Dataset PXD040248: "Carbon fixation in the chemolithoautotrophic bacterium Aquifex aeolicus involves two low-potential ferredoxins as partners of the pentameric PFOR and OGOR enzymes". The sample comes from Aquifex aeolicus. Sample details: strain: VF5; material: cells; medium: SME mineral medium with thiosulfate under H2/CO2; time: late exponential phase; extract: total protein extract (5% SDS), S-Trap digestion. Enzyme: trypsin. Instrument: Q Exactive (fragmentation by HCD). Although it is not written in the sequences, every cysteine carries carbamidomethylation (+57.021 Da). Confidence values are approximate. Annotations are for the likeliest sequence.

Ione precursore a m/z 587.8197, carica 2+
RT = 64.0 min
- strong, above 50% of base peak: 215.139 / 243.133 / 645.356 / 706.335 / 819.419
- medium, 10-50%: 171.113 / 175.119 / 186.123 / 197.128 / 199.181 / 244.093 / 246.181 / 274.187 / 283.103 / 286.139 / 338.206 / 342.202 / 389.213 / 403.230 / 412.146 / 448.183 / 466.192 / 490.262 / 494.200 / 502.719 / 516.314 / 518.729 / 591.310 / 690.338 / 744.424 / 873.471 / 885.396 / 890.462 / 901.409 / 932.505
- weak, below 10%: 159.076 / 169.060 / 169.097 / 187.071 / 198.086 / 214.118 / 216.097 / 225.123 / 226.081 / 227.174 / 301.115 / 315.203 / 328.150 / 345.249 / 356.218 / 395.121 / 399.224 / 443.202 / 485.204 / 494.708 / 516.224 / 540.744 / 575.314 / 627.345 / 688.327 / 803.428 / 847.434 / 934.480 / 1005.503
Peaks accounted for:
- 389.213: y_4
- 490.262: y_5
- 591.310: y_6
- 706.335: y_7
- 819.419: y_8
- 932.505: y_9
- 243.133: b_2
- 356.218: b_3
- 688.327: y_7-18
- 225.123: b_2-18
- 338.206: b_3-18
- 215.139: a_2
- 198.086: TGG-18 internal
- 216.097: TGG internal
- 342.202: IID internal
Peptide call: EIIIDTTGGQK
Probability: 0.99
Precursor error: +0.6 ppm | Species: Aquifex aeolicus